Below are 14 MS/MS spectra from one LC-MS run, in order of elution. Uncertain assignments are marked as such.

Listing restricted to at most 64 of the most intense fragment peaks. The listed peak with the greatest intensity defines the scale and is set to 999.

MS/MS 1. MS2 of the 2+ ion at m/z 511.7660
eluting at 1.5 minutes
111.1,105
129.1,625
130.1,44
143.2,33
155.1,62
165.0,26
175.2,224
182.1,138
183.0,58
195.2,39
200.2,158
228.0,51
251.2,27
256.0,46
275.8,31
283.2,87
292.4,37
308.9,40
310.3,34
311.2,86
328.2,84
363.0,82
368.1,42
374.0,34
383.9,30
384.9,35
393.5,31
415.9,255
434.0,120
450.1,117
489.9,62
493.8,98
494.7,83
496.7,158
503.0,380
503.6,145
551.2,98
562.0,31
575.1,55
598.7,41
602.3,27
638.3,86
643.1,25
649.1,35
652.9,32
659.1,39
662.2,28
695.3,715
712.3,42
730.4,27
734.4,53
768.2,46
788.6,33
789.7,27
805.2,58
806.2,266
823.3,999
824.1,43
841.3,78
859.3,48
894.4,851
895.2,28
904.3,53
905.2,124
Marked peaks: 175.2 -> y(1) | 182.1 -> b(2)-H2O | 200.2 -> b(2) | 311.2 -> b(3)-NH3 | 328.2 -> b(3) | 363.0 -> y(3) | 368.1 -> b(4)-NH3 | 450.1 -> y(4) | 503.0 -> p-H2O^2+ | 551.2 -> y(5) | 638.3 -> y(6) | 695.3 -> y(7) | 805.2 -> y(8)-H2O | 806.2 -> y(8)-NH3 | 823.3 -> y(8) | 894.4 -> y(9)
Possible identities:
  KAQGSTSSTR - confident, 99%
PTMs: none | Formula: C39H71N15O17 | Mass error: +2.2 ppm | Backbone bonds with an ion: 8 of 9

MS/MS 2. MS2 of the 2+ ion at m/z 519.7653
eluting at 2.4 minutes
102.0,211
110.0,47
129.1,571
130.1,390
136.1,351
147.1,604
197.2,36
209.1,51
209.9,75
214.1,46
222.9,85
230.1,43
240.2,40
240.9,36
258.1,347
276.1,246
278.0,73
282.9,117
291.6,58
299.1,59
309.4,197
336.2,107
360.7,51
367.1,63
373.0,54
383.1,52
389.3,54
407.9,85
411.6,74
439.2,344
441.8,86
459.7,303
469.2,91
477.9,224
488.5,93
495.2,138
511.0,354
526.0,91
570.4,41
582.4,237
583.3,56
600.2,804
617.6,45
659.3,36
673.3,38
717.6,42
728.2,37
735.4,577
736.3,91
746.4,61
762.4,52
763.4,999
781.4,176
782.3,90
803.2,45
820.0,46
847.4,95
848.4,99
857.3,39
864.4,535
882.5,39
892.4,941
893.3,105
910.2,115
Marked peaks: 129.1 -> a(1) or y(1)-H2O | 136.1 -> immonium Y | 147.1 -> y(1) | 230.1 -> a(2) | 240.2 -> b(2)-H2O | 258.1 -> b(2) | 276.1 -> y(2) | 439.2 -> y(3) | 441.8 -> y(8)^2+ | 495.2 -> b(5)-H2O | 511.0 -> p-H2O^2+ | 600.2 -> b(6) | 746.4 -> b(7)-NH3 | 763.4 -> b(7) | 781.4 -> y(7) | 782.3 -> y(7) isotope | 882.5 -> y(8) | 892.4 -> b(8) | 893.3 -> b(8) isotope
Possible identities:
  RTPGTSYEK - confident, 99%
PTMs: none | Formula: C44H71N13O16 | Mass error: +1.8 ppm | Backbone bonds with an ion: 5 of 8

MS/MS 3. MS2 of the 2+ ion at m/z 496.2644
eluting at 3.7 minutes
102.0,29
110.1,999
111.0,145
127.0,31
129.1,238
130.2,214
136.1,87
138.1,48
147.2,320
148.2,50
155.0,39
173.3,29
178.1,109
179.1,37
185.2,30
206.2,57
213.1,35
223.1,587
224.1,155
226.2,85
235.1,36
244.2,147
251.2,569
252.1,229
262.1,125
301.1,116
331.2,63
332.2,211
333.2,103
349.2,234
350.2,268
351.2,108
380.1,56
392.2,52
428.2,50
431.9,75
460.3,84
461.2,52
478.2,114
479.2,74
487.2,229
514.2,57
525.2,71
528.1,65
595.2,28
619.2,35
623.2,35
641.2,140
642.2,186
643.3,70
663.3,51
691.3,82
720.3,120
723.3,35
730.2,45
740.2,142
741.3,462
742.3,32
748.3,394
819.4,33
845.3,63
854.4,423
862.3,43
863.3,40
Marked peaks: 102.0 -> a(1) | 129.1 -> y(1)-H2O | 136.1 -> immonium Y | 147.2 -> y(1) | 226.2 -> y(2)-H2O | 244.2 -> y(2) | 301.1 -> y(3) | 431.9 -> y(7)^2+ | 487.2 -> p-H2O^2+ | 528.1 -> b(4) | 663.3 -> a(5) | 691.3 -> b(5) | 748.3 -> b(6)
Possible identities:
  ERELYGPK - likely, 70%

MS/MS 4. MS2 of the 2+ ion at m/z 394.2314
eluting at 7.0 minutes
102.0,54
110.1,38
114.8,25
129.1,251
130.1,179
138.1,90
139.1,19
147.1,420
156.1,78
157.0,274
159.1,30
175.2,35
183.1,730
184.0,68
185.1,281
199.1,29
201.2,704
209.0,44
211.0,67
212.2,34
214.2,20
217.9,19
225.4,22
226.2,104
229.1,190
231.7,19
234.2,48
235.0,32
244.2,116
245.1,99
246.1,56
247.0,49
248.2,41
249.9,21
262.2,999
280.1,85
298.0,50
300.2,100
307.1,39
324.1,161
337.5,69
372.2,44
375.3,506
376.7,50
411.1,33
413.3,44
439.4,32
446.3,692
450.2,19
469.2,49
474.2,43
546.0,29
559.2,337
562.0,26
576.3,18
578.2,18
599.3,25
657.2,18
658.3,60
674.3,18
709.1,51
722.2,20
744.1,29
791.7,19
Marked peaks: 102.0 -> a(1) | 129.1 -> y(1)-H2O | 147.1 -> y(1) | 201.2 -> a(2) | 229.1 -> b(2) | 244.2 -> y(2)-H2O | 262.2 -> y(2) | 280.1 -> y(5)^2+ | 324.1 -> b(3)-H2O | 375.3 -> y(3) | 413.3 -> b(4) | 446.3 -> y(4) | 559.2 -> y(5)
Possible identities:
  EVLAIDK - probable, 90%
  EVIALDK - unlikely, 10%
Leucine and isoleucine cannot be told apart here.
PTMs: none | Formula: C35H62N8O12 | Mass error: -0.6 ppm | Backbone bonds with an ion: 5 of 6

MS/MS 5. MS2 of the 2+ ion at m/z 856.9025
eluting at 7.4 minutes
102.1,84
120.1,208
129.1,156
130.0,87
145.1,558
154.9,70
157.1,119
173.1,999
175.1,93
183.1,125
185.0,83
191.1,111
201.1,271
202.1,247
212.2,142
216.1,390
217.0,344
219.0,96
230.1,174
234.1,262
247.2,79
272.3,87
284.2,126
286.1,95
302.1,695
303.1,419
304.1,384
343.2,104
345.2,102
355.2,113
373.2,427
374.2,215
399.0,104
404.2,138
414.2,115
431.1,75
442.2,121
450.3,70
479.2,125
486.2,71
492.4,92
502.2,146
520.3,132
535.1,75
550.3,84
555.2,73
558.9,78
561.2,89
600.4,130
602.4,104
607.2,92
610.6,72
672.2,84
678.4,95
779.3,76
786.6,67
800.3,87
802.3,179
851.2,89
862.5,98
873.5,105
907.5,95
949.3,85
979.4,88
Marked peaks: 102.1 -> y(1)-H2O | 145.1 -> a(2) | 173.1 -> b(2) | 216.1 -> y(2)-H2O | 234.1 -> y(2) | 284.2 -> b(3)-H2O | 302.1 -> b(3) | 345.2 -> a(4) | 355.2 -> b(4)-H2O | 373.2 -> b(4) | 492.4 -> a(5) | 502.2 -> b(5)-H2O | 520.3 -> b(5) | 607.2 -> b(6) | 851.2 -> b(8) | 862.5 -> y(8) | 979.4 -> b(9)
Possible identities:
  TAEAFSDEKTQIASNT - confident, 99%
PTMs: none | Formula: C71H113N19O30 | Mass error: +0.2 ppm | Backbone bonds with an ion: 8 of 15

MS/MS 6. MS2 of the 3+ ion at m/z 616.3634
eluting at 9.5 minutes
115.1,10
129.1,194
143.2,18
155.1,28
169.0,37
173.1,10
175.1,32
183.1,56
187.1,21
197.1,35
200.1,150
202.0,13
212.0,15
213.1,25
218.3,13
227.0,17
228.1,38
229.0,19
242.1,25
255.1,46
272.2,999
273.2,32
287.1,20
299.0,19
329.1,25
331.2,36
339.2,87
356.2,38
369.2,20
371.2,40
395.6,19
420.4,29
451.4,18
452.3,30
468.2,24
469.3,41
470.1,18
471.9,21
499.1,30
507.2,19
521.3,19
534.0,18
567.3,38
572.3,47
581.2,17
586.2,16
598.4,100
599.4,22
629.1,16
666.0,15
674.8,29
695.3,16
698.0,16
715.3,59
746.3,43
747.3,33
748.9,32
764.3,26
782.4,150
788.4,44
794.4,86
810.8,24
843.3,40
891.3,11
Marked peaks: 175.1 -> y(1) | 200.1 -> a(2) | 228.1 -> b(2) | 255.1 -> y(2)-NH3 | 272.2 -> y(2) | 339.2 -> b(3)-NH3 | 356.2 -> b(3) | 452.3 -> b(4)-NH3 | 469.3 -> b(4) | 598.4 -> b(5) | 599.4 -> b(5) isotope | 715.3 -> y(7) | 746.3 -> y(14)^2+ | 788.4 -> b(15)^2+ | 794.4 -> b(7) | 843.3 -> y(8)
Possible identities:
  NIKLEPVPLKGASLDPR - confident, 99%
PTMs: none | Formula: C83H143N23O24 | Mass error: +0.4 ppm | Backbone bonds with an ion: 9 of 16

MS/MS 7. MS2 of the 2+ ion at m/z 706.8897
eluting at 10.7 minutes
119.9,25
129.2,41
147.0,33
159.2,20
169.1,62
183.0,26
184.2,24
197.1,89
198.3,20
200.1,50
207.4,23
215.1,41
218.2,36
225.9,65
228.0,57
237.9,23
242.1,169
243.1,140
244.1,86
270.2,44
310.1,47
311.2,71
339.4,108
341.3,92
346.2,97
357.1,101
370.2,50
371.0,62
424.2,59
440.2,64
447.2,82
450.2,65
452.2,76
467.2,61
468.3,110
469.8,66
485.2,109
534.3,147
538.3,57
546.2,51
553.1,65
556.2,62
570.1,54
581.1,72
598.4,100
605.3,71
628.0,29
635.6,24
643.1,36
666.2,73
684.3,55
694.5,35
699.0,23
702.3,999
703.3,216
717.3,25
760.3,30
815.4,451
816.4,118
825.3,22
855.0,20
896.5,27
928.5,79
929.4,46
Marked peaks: 147.0 -> y(1) | 242.1 -> b(2)-H2O | 357.1 -> b(3) | 468.3 -> b(4)-NH3 | 485.2 -> b(4) | 598.4 -> b(5) | 684.3 -> y(6)-H2O | 702.3 -> y(6) | 703.3 -> y(6) isotope | 815.4 -> y(7) | 816.4 -> y(7) isotope | 928.5 -> y(8)
Possible identities:
  C[Carbamidomethyl]VPQIIAFLHSK - confident, 99%
PTMs: carbamidomethylation on C1 | Formula: C65H105N17O16S | Mass error: +0.2 ppm | Backbone bonds with an ion: 5 of 11

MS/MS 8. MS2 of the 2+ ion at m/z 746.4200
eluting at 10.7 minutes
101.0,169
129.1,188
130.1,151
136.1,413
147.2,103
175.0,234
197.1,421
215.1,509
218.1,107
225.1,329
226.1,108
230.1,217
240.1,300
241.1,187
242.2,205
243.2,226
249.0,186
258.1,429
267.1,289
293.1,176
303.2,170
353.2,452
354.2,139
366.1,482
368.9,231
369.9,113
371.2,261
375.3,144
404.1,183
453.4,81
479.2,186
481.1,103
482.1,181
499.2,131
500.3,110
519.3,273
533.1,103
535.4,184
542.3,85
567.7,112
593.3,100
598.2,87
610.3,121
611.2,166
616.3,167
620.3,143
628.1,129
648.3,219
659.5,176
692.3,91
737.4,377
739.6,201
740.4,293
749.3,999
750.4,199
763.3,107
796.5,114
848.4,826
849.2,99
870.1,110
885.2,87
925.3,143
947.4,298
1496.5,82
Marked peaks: 129.1 -> y(1)-H2O | 147.2 -> y(1) | 218.1 -> y(2) | 249.0 -> b(2)-H2O | 267.1 -> b(2) | 366.1 -> b(3) | 371.2 -> y(4)-NH3 | 479.2 -> b(4) | 535.4 -> y(5) | 598.2 -> b(5)-H2O | 616.3 -> b(5) | 737.4 -> p-H2O^2+ | 763.3 -> y(7)
Possible identities:
  EHVIHIIDFGLAK - probable, 95%
  HEVIHIIDFGLAK - unlikely, 5%
Two adjacent residues could be the other way round.
PTMs: none | Formula: C70H110N18O18 | Mass error: +0.6 ppm | Backbone bonds with an ion: 8 of 12

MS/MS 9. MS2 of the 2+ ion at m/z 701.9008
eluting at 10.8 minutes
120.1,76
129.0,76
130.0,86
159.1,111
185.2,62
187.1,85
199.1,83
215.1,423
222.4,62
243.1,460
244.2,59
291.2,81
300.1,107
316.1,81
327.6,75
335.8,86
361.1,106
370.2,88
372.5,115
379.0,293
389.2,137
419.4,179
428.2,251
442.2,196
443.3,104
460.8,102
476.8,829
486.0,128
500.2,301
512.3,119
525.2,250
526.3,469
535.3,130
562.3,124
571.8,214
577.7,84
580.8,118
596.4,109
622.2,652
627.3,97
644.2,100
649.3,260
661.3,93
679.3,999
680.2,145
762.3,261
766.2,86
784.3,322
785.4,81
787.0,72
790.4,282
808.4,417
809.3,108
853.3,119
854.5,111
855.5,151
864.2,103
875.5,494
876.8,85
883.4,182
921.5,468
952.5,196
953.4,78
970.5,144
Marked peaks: 129.0 -> y(1)-H2O | 130.0 -> y(1)-NH3 | 159.1 -> immonium W | 215.1 -> a(2) | 243.1 -> b(2) | 500.2 -> a(5) | 562.3 -> y(4) | 580.8 -> y(10)^2+ | 649.3 -> y(5) | 762.3 -> y(6) | 875.5 -> y(7)
Possible identities:
  LEEGVLLSWTKK - confident, 98%
PTMs: none | Formula: C65H107N15O19 | Mass error: +0.2 ppm | Backbone bonds with an ion: 5 of 11

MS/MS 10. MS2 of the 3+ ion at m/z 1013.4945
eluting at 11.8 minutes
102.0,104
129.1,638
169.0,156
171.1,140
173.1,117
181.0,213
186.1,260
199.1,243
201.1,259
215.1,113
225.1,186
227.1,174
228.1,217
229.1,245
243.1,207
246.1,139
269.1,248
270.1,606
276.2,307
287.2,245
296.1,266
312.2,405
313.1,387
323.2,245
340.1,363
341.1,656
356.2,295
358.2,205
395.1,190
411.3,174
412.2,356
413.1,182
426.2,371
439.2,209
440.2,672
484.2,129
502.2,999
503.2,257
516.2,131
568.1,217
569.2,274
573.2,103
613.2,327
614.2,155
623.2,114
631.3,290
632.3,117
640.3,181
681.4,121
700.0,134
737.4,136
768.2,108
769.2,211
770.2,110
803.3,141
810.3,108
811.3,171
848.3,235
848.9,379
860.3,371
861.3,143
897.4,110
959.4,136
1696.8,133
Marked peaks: 129.1 -> y(1)-H2O | 243.1 -> y(2)-NH3 | 270.1 -> y(4)^2+ | 395.1 -> y(7)^2+ | 516.2 -> b(4)-NH3 | 848.9 -> b(15)^2+ | 897.4 -> b(16)-H2O^2+ | 1696.8 -> b(15)
Possible identities:
  QEC[Carbamidomethyl]DIARAVARELSPDFYQPGPDYIK - possible, 60%

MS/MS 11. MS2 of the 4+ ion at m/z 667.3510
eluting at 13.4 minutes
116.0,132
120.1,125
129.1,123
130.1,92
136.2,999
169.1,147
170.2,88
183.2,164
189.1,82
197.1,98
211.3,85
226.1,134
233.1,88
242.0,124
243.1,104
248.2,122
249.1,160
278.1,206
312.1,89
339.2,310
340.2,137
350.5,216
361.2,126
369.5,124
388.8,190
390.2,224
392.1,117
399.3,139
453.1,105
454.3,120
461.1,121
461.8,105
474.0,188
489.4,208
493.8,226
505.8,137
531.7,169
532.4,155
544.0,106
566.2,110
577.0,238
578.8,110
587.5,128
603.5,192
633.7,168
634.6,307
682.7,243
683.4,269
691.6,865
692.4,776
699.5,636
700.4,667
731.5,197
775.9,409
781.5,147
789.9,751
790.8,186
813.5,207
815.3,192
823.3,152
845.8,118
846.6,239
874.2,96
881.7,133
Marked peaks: 120.1 -> immonium F | 129.1 -> a(1) or y(1)-H2O | 136.2 -> immonium Y | 248.2 -> y(2) | 350.5 -> y(6)^2+ | 361.2 -> y(3) | 399.3 -> b(3)-H2O | 489.4 -> y(4) | 532.4 -> b(4) | 577.0 -> b(9)^2+ | 691.6 -> b(11)^2+ | 699.5 -> y(6) | 813.5 -> y(7)
Possible identities:
  RLFDKETFDNDPVLYNPLQITK - confident, 99%
PTMs: none | Formula: C122H188N30O37 | Mass error: -0.1 ppm | Backbone bonds with an ion: 8 of 21

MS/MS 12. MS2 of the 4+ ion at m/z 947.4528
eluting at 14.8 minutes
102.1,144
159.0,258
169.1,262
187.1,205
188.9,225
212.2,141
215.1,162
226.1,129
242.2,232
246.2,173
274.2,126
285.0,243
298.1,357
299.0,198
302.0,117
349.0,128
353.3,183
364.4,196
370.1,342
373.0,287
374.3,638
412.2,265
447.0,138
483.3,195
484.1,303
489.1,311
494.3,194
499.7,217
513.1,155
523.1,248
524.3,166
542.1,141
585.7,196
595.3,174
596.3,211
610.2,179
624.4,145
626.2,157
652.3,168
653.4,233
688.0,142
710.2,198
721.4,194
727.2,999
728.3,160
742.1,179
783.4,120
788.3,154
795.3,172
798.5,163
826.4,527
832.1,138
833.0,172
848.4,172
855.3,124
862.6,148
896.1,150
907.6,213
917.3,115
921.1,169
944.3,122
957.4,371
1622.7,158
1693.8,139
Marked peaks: 159.0 -> immonium W | 169.1 -> b(2)-H2O | 187.1 -> b(2) | 246.2 -> y(2) | 298.1 -> b(3)-H2O | 373.0 -> b(4) | 374.3 -> y(3) | 489.1 -> y(4) | 626.2 -> y(5) | 710.2 -> y(6)-NH3 or b(8)-NH3 | 727.2 -> b(8) or y(6) | 826.4 -> y(7) | 957.4 -> y(8) | 1622.7 -> b(17)
Possible identities:
  VSEGGPAEIAGLQIGDKIM[Oxidation]QVNGWDM[Oxidation]TMVTHDQAR - likely, 65%
  VSEGGPAEIAGLQIGDKIMQVNGWDM[Oxidation]TM[Oxidation]VTHDQAR - unlikely, 20%
These differ only in where the modification sits.

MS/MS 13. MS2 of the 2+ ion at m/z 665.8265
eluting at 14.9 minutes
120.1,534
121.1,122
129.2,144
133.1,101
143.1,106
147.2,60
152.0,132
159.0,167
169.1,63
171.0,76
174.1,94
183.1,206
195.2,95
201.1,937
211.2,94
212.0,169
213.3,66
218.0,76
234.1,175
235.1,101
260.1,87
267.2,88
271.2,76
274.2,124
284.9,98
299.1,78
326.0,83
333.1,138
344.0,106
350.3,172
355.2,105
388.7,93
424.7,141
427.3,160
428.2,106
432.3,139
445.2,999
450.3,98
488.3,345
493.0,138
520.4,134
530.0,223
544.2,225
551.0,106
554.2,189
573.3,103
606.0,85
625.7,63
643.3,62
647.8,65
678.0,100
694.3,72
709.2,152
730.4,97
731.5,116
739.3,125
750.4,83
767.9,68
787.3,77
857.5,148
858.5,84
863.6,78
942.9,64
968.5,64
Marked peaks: 169.1 -> b(2)-NH3 | 326.0 -> b(4)-H2O | 344.0 -> b(4) | 427.3 -> b(5)-H2O | 445.2 -> b(5) | 488.3 -> y(4) | 530.0 -> y(10)^2+ | 544.2 -> b(6) | 573.3 -> y(11)^2+ or a(7) | 730.4 -> y(6) | 787.3 -> y(7)
Possible identities:
  QGSATVGQNQNAR - confident, 98%
PTMs: none | Formula: C51H87N21O21 | Mass error: -0.1 ppm | Backbone bonds with an ion: 6 of 12

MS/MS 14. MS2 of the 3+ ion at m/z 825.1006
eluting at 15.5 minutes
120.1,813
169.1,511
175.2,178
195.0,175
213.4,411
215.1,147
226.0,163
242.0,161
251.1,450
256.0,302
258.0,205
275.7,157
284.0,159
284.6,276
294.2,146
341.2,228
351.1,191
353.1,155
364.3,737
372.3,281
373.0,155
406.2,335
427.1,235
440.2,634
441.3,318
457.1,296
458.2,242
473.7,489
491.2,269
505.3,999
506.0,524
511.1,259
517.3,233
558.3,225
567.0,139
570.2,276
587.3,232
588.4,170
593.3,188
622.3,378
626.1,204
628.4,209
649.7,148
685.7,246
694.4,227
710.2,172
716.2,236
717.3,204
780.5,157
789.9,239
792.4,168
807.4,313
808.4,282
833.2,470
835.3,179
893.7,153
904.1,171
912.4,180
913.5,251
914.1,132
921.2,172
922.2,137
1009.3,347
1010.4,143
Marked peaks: 120.1 -> immonium F | 175.2 -> y(1) | 226.0 -> b(4)^2+ | 251.1 -> b(2) | 294.2 -> y(5)^2+ | 364.3 -> b(3) | 440.2 -> y(4) | 505.3 -> y(9)^2+ | 558.3 -> b(11)-H2O^2+ | 587.3 -> y(5) | 593.3 -> a(6) | 716.2 -> y(6) | 807.4 -> b(8) | 912.4 -> y(8)
Possible identities:
  LHLSGIDADPNALFPPVEFPAPR - confident, 99%
PTMs: none | Formula: C115H173N29O32 | Mass error: -0.1 ppm | Backbone bonds with an ion: 10 of 22

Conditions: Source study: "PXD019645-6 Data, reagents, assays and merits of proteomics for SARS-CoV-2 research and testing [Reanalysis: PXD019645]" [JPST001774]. Digestion was done with trypsin. Acquisition was done on Orbitrap Fusion Lumos. Fragment masses are of low resolution, good to about 0.5 m/z.